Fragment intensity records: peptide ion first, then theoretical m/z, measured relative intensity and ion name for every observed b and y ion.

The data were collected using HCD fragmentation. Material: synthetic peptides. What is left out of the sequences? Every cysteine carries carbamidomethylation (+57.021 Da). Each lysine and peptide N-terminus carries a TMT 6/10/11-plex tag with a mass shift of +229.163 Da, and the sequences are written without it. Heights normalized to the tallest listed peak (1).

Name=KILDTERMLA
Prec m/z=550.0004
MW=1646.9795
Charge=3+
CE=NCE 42
MZ,Height,annotation
203.139,0.090,y2
294.218,0.390,b1^2+
350.760,0.270,b2^2+
407.302,0.190,b3^2+
464.815,1.000,b4^2+
490.281,0.180,y4
515.339,0.240,b5^2+
579.860,0.320,b6^2+
587.428,0.070,b1
619.323,0.040,y5
657.911,0.010,b7^2+
700.512,0.020,b2
720.371,0.430,y6
835.398,0.090,y7
928.623,0.020,b4
948.482,0.090,y8
1061.566,0.090,y9
1158.714,0.020,b6

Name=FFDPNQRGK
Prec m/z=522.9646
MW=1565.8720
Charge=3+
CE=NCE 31
MZ,Height,annotation
377.239,0.010,b1
433.297,0.030,y2
464.780,1.000,y6^2+
524.307,0.010,b2
639.334,0.420,b3

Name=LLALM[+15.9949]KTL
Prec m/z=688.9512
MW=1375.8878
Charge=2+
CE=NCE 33
MZ,Height,annotation
343.254,1.000,b1
456.338,0.710,b2
517.828,0.030,y7^2+
527.375,0.590,b3
572.880,0.430,b6^2+
590.407,0.240,y3
623.404,0.540,b7^2+
640.460,0.420,b4
737.443,0.190,y4
787.495,0.080,b5
850.527,0.150,y5
921.564,0.250,y6
1034.648,0.250,y7

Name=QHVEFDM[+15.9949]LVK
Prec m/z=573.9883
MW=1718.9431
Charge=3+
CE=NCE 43
MZ,Height,annotation
120.081,0.140,immonium F
248.147,0.370,b2^2+
297.682,0.230,b3^2+
358.229,0.520,b1
362.203,0.500,b4^2+
376.276,0.780,y1
435.737,0.070,b5^2+
475.344,0.580,y2
493.251,0.350,b6^2+
495.288,1.000,b2
566.768,0.020,b7^2+
588.428,0.160,y3
594.356,0.150,b3
723.399,0.100,b4
870.467,0.010,b5
985.494,0.040,b6

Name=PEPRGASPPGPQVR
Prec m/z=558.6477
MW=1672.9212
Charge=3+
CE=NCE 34
MZ,Height,annotation
175.119,0.113,y1
327.190,0.038,y6^2+
355.213,0.076,b4^2+
375.716,0.170,y7^2+
419.243,0.019,b6^2+
456.266,0.547,b2
462.759,0.113,b7^2+
553.318,0.038,b3
556.320,0.019,y5
588.322,0.189,b10^2+
609.839,1.000,y12^2+
653.373,0.094,y6
700.878,0.094,b12^2+
750.426,0.132,y7
965.516,0.038,y10

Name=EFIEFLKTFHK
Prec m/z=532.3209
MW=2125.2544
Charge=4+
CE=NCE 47
MZ,Height,annotation
257.171,0.250,y2^2+
330.705,0.020,y3^2+
359.213,0.720,b1
376.276,0.760,y1
506.281,1.000,b2
513.335,0.490,y2
559.858,0.100,y5^2+
616.400,0.060,y6^2+
619.365,0.390,b3
660.403,0.100,y3
683.413,0.120,b7^2+
689.934,0.050,y7^2+
733.937,0.020,b8^2+
748.408,0.620,b4
754.456,0.020,y8^2+
761.451,0.100,y4
895.476,0.120,b5
1008.560,0.040,b6